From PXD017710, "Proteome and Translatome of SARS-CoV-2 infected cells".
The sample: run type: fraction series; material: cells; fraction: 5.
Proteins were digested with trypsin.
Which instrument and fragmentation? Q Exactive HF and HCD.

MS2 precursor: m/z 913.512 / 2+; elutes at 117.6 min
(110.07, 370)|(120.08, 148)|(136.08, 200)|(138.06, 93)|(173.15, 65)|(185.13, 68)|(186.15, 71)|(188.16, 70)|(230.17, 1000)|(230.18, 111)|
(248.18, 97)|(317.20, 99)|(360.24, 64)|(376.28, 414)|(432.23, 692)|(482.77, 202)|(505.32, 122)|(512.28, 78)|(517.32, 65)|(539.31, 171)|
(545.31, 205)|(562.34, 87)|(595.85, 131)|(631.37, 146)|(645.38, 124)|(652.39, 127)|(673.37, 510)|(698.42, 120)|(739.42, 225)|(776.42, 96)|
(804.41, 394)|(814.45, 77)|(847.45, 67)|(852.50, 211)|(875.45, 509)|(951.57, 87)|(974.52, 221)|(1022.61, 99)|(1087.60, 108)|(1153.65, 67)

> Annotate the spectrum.
376.28 [y1 +K[+229.1629]] | 505.32 [y2 +E] | 652.39 [y3 +F] | 739.42 [y4 +S] | 852.50 [y5 +L] | 951.57 [y6 +V] | 1022.61 [y7 +A] | 1153.65 [y8 +M] | 317.20 [b1 +[+229.1629]-S] | 432.23 [b2 +D] | 545.31 [b3 +L] | 673.37 [b4 +Q] | 804.41 [b5 +M] | 875.45 [b6 +A] | 974.52 [b7 +V] | 1087.60 [b8 +L] | 517.32 [a3] | 645.38 [a4] | 776.42 [a5] | 847.45 [a6] | 120.08 [imm F] | 230.17 [tag ion]

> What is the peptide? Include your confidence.
[+229.1629]-SDLQMAVLSFEK[+229.1629], near certain, 99%

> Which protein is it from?
Ubiquitin-like modifier-activating enzyme 6 (UBA6, A0AVT1), residues 840 to 851.

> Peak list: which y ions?
y1, y2, y3, y4, y5, y6, y7 and y8.